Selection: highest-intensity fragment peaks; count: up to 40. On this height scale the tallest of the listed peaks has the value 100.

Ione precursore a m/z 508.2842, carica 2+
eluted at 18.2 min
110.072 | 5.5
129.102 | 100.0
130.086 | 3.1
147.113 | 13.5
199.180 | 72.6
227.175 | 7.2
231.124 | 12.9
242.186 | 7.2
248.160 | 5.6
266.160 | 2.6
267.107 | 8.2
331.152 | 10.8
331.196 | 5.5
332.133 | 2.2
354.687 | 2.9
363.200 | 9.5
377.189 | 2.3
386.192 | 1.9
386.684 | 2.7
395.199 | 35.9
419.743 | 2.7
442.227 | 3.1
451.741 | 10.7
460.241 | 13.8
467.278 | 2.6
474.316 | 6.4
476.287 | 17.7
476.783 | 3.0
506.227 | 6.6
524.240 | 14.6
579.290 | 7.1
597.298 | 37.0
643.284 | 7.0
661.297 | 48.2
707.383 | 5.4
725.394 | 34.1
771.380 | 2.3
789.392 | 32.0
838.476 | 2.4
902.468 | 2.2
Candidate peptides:
1. LIKHEM(+15.99)TK [0.99]
Mods: oxidation on M6
Chemical formula: C44H78N12O13S
Theoretical neutral mass: 1014.5532 Da
Precursor mass error: +0.6 ppm
Backbone bonds with an ion: 7 of 7
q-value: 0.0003
From protein: Mitochondrial pyruvate carrier 1 (MPC1, Q9Y5U8)
Protein positions: 98-105
Residues the ladder does not order: none
Interpreted peaks: 147.11 is y1+, 248.16 is y2+, 395.20 is y3+, 524.24 is y4+, 661.30 is y5+, 331.15 is y5++, 789.39 is y6+, 902.47 is y7+, 451.74 is y7++, 227.18 is b2+, 129.10 is y1-H2O+, 130.09 is y1-NH3+, 331.20 is y3-CH4SO+, 377.19 is y3-H2O+, 460.24 is y4-CH4SO+, 506.23 is y4-H2O+, 597.30 is y5-CH4SO+, 643.28 is y5-H2O+, 725.39 is y6-CH4SO+, 771.38 is y6-H2O+, 386.19 is y6-H2O++, 386.68 is y6-NH3++, 838.48 is y7-CH4SO+, 419.74 is y7-CH4SO++, 474.32 is b4-H2O+, 199.18 is a2+, 476.29 is precursor-CH4SO++, 242.19 is int. IK, 266.16 is int. KH, 267.11 is int. HE, 110.07 is H immonium

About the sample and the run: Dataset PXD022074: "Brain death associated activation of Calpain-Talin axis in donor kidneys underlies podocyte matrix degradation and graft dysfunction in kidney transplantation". The sample derives from Homo sapiens. Sample details: run type: fraction series; material: kidney cortex biopsy, pooled; fraction: gel slice 23. enzyme=trypsin. These spectra were measured on Q Exactive HF.